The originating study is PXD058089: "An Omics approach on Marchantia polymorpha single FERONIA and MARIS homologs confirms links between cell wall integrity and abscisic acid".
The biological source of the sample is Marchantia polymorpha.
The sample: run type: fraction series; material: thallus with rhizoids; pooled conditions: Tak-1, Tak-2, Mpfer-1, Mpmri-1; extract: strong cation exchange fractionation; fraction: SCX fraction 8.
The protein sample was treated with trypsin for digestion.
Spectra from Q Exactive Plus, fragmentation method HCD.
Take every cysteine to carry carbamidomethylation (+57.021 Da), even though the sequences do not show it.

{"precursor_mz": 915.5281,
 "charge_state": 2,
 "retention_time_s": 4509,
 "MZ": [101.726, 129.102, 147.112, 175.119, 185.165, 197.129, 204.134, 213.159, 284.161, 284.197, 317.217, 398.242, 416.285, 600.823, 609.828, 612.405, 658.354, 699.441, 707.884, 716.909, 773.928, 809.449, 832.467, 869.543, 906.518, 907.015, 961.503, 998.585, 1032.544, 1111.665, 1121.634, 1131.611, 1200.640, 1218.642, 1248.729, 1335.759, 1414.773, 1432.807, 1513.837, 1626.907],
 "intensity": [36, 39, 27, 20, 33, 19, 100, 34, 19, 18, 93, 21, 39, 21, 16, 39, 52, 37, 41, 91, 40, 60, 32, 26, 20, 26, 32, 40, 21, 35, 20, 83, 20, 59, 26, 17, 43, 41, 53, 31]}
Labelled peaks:
147.112	y1 +K
204.134	y2 +G
317.217	y3 +I
416.285	y4 +V
612.405	y6 +PV
699.441	y7 +S
869.543	y9 +AV
998.585	y10 +E
1111.665	y11 +L
1248.729	y12 +H
1335.759	y13 +S
1432.807	y14 +P
716.909	y14²⁺
773.928	y15²⁺ +N
809.449	y16²⁺ +A
213.159	b2 +LV
284.197	b3 +A
398.242	b4 +N
832.467	b8
961.503	b9 +E
1032.544	b10 +A
1131.611	b11 +V
1218.642	b12 +S
609.828	b12²⁺
658.354	b13²⁺ +P
1414.773	b14 +V
707.884	b14²⁺
1513.837	b15 +V
1626.907	b16 +I
129.102	y1-H2O
1200.640	b12-H2O
600.823	b12-H2O²⁺
185.165	a2
906.518	parent-H2O²⁺
907.015	parent-NH3²⁺
197.129	int(PV)
284.161	int(VSP)
Likeliest peptide: LVANPSHLEAVSPVVIGK (99%)
Modifications: none; Monoisotopic mass: 1829.0411 Da; Precursor error: +0.3 ppm; Source protein: 2-oxoglutarate dehydrogenase, mitochondrial (AXG93_4188s1010, A0A176WDE6); Location: 378-395; Organism: Marchantia polymorpha; Order not shown by the fragments: L1-V2